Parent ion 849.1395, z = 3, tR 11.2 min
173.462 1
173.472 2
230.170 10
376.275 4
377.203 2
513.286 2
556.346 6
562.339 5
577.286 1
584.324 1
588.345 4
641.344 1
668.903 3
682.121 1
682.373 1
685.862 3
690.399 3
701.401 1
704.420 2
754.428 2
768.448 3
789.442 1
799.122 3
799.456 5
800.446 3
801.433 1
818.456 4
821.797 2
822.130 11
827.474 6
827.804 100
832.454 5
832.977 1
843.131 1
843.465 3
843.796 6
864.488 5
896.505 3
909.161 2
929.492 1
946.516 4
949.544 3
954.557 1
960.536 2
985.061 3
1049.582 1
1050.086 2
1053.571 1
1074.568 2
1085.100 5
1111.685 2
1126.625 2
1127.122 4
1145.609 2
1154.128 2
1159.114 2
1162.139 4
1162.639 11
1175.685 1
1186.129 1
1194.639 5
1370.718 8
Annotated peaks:
y1 +K(tmt) 376.275
y3 +GE 562.339
y4 +Q 690.399
y5 +Q 818.456
y6 +Q 946.516
y7 +Q 1074.568
y8 +A 1145.609
y10 +PQ 1370.718
y10^2 685.862
y13^2 +GIK(tmt) 949.544
y14^2 +A 985.061
y15^2 +E 1049.582
y16^2 +A 1085.100
b1 +(tmt)-M(ox) 377.203
b3 +AE 577.286
b7 1175.685
b7^2 588.345
b11^2 800.446
b12^2 +Q 864.488
y5-NH3 801.433
y6-NH3 929.492
b3-CH4SO 513.286
b4-CH4SO 584.324
b5-CH4SO 641.344
b6-CH4SO 754.428
b7-CH4SO 1111.685
precursor-CH4SO^3 827.804
precursor-H2O^3 843.131
precursor-NH3^3 843.465
intact tag 230.170
precursor-NH3^3+i 843.796
y15^2+i 1050.086
Leading candidate: (tmt)-M(ox)AEAGIK(tmt)PQAQQQQGEK(tmt), near certain, 99%
Precursor error: +1.1 ppm | Backbone bonds with an ion: 12 of 16 | Species: Chaetomium thermophilum | Precursor neutral mass: 2544.397 Da | Order taken from the database: G5-K7, P8-Q9, G15-E16

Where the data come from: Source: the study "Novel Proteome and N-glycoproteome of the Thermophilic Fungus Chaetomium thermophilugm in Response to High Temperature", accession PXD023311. The sample analysed here came from Thermochaetoides thermophila. Sample details: strain: CGMCC 3.17990; material: mycelium; medium: CCM medium; time: 3 days growth; temperature: 30, 50 and 55 °C mixed in one TMT set; fraction: 17. Enzyme: trypsin. Acquired on Q Exactive Plus with HCD.